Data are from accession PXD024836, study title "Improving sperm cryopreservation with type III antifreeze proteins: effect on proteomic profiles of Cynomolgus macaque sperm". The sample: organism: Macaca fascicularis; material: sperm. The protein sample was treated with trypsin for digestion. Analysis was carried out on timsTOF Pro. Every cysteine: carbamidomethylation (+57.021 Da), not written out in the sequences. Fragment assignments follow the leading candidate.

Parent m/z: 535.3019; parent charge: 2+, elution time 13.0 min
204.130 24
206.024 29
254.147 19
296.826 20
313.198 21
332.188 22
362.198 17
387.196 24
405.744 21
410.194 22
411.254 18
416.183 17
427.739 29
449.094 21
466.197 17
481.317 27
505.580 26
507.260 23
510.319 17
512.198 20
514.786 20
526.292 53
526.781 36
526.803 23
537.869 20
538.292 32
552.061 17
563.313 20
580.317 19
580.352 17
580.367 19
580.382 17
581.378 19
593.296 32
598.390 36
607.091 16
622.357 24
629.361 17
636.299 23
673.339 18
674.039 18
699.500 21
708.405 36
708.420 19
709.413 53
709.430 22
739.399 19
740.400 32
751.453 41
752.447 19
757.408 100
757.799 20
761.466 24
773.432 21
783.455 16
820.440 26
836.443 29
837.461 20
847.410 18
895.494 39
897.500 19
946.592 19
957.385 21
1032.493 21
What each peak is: no ion series assigned
Peptide candidates: no confident match
Measured neutral mass: 1068.589 Da